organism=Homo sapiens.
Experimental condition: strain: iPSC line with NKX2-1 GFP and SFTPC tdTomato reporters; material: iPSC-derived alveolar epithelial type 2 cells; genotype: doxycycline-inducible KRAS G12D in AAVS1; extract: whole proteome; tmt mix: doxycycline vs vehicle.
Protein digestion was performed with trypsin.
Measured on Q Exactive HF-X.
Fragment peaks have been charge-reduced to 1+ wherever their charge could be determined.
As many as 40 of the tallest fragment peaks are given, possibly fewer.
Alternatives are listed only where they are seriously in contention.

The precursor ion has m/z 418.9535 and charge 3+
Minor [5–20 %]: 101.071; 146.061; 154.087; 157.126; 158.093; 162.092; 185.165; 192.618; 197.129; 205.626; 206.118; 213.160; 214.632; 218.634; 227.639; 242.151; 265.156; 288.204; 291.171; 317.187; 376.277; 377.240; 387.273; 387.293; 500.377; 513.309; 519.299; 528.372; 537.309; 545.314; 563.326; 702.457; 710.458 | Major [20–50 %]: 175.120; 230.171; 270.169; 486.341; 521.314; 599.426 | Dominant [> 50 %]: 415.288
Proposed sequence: GK(tmt)LQLVVLR, firm, 99%
Modified residues: a TMT 6/10/11-plex tag on K2
Formula: C55[13C]4H108N15[15N]O13
Calculated monoisotopic mass: 1253.8386 Da
Error: +0.0 ppm
Share of listed intensity explained: 59%
Backbone bonds with an ion: 7 of 8
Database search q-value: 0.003
Protein: Tight junction protein 2 (TJP2, Q9UDY2)
Residues: 375-383
Protein's organism: Homo sapiens
Order not shown by the fragments: G1-K2
Identified fragments:
- imm Q, 101.07
- y1-NH3+, 158.09
- y1+, 175.12
- int(LV-CO), 185.17
- int(LV), 213.16
- whole tag, 230.17
- int(LQ), 242.15
- y2+, 288.20
- y3+, 387.27
- a2+, 387.29
- b2+, 415.29
- y4+, 486.34
- a3+, 500.38
- b3+, 528.37
- y5+, 599.43
- y6-NH3+, 710.46